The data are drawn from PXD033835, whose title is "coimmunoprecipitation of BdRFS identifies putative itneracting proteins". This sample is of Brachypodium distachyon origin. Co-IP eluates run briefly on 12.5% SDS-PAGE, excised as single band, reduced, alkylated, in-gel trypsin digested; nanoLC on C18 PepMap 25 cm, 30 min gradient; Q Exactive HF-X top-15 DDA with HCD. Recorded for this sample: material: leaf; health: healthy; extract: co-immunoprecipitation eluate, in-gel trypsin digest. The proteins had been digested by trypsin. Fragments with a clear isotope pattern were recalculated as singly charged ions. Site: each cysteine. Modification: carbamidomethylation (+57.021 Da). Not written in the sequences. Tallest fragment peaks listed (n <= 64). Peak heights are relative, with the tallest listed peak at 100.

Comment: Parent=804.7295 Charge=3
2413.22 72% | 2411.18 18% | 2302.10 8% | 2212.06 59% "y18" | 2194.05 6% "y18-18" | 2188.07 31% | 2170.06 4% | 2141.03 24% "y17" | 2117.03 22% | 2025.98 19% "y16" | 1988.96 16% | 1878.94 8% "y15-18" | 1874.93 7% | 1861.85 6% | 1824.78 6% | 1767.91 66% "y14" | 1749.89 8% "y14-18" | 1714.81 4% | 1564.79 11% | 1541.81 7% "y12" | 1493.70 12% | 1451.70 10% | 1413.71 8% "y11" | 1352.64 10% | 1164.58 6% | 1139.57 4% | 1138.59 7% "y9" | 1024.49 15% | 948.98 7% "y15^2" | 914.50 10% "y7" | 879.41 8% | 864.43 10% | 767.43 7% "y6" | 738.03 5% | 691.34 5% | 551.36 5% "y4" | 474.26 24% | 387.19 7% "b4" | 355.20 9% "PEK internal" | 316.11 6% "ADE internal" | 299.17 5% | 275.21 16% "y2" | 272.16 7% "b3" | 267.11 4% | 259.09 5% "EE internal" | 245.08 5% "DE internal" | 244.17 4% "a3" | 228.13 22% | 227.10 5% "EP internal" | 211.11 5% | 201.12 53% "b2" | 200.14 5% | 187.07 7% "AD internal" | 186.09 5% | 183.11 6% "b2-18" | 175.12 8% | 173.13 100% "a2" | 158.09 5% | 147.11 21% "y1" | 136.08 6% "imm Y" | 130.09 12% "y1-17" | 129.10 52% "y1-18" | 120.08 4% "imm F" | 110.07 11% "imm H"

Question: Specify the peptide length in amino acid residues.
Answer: 20 residues.

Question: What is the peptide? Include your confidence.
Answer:
1) SLADEEPEKFQSHFSEYIKK (99%)